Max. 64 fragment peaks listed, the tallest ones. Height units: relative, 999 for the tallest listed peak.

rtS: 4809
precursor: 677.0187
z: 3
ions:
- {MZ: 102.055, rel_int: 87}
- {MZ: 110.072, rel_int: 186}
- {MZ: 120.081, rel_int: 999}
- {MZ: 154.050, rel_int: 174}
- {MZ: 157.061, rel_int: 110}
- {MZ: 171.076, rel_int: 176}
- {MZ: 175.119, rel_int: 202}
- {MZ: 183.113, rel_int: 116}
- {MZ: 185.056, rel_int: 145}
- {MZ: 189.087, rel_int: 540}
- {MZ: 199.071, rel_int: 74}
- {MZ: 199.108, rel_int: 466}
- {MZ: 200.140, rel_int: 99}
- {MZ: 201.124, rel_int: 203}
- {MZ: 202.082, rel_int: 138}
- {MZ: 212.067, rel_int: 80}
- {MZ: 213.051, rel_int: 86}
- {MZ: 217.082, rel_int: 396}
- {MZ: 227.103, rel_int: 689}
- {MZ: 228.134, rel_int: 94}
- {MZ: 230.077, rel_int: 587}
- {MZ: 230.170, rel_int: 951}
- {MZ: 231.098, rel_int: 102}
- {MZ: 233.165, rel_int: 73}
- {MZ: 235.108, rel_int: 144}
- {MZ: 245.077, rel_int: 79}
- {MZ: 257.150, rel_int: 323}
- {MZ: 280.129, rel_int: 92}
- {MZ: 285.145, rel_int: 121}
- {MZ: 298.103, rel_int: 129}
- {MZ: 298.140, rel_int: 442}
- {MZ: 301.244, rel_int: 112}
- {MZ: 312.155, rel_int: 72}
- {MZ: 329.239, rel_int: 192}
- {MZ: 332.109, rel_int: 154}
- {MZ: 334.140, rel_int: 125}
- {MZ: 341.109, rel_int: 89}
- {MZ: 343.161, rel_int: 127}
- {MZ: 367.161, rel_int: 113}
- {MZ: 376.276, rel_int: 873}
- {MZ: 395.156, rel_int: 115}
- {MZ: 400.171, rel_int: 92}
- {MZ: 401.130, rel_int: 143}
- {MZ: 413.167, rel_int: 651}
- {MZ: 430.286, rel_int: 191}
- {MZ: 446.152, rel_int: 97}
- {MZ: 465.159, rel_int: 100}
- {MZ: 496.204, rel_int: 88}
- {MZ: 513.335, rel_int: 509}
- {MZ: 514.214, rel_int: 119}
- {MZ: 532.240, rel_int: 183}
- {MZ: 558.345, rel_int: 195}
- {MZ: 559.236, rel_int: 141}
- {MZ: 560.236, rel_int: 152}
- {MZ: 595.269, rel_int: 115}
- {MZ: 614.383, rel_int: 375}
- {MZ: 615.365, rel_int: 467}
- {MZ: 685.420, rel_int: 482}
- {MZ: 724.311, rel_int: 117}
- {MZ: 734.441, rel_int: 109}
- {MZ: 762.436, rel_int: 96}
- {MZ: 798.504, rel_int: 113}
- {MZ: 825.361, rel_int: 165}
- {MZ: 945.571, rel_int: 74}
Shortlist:
1. SEDNLIPEADFIATHK[TMT6plex]	99%
PTMs: a TMT 6/10/11-plex tag on K16 | Molecular formula: C87[13C]4H142N21[15N]O30 | Monoisotopic mass: 2028.0367 Da | Explained intensity: 51% | Backbone bonds with an ion: 10 of 15 | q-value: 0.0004 | Protein: Splicing factor 3A subunit 1 (Sf3a1, Q9VEP9) | Residues: 679-694 | Taxon: Drosophila melanogaster | Residues whose order the peaks leave open: S1-E2, I6-D10
Fragment matches: [(102.055, "imm. E"), (110.072, "imm. H"), (120.081, "imm. F"), (189.087, "a2"), (199.071, "b2-H2O"), (217.082, "b2"), (230.170, "tag ion"), (280.129, "internal-PEA-H2O"), (298.140, "internal-PEA"), (332.109, "b3"), (334.140, "internal-ADF"), (343.161, "internal-DNL"), (376.276, "y1"), (413.167, "internal-PEAD"), (446.152, "b4"), (513.335, "y2"), (559.236, "b5"), (560.236, "internal-PEADF"), (614.383, "y3"), (685.420, "y4"), (798.504, "y5"), (945.571, "y6")]

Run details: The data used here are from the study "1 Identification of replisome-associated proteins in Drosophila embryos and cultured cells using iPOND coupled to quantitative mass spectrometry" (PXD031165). Biological source: Drosophila melanogaster. The sample: material: whole embryos; time: 3-5 h after egg laying (post-MZT); extract: iPOND streptavidin pull-down of EdU-labelled nascent chromatin; multiplexed conditions: EdU pulse and thymidine chase replicates. Proteolysis was carried out with trypsin. Fragmented using HCD.